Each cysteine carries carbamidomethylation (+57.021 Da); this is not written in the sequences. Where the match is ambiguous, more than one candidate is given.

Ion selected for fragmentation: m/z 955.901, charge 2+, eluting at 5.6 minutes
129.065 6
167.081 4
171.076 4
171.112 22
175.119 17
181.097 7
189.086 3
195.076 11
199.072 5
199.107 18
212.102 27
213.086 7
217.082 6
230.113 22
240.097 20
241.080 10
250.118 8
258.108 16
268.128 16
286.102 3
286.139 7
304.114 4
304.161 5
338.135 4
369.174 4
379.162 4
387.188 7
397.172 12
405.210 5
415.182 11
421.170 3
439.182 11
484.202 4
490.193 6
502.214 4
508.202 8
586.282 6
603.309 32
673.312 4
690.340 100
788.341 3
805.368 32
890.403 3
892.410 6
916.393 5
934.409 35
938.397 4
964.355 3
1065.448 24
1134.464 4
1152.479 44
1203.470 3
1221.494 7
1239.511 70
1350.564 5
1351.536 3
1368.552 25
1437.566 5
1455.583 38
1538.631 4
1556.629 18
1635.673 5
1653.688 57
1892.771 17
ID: QEPTSESSMEDSPTTER
Reliability: 99%
Mods: none | Elemental formula: C74H119N21O36S | Monoisotopic mass: 1909.7847 Da | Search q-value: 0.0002 | Neutral mass: 1909.787 Da | Order not fixed by the main ion series: Q1-E2, P13-T14
Fragment assignments: y6 at 690.340; y11 at 1239.511; y15 at 1653.688; y10 at 1152.479; y13 at 1455.583; y8 at 934.409; y7 at 805.368; y5 at 603.309; y12 at 1368.552; y9 at 1065.448; internal PT-28 at 171.112; a2 at 230.113; b2-18 at 240.097; y14 at 1556.629; internal PT at 199.107; y1 at 175.119; b2 at 258.108; internal PTS-18 at 268.128; internal EPTS at 415.182; b4-17 at 439.182; b2-17 at 241.080; y11-18 at 1221.494; internal SPTT at 387.188; internal PT-18 at 181.097; internal PTS at 286.139; internal SE at 217.082; y5-17 at 586.282; y2 at 304.161; y3 at 405.210; y15-18 at 1635.673; internal SE-18 at 199.072; y8-18 at 916.393; y13-18 at 1437.566; y10-18 at 1134.464; y6-17 at 673.312; internal SES at 304.114; y14-18 at 1538.631; internal PTSES at 502.214; b3-17 at 338.135; internal TS-18 at 171.076; y12-17 at 1351.536; internal TS at 189.086; internal SES-18 at 286.102; y7-17 at 788.341

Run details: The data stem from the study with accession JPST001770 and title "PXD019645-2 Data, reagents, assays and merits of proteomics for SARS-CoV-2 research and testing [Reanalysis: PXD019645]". Cleaved with trypsin. Tandem mass spectra were obtained on Orbitrap Fusion Lumos.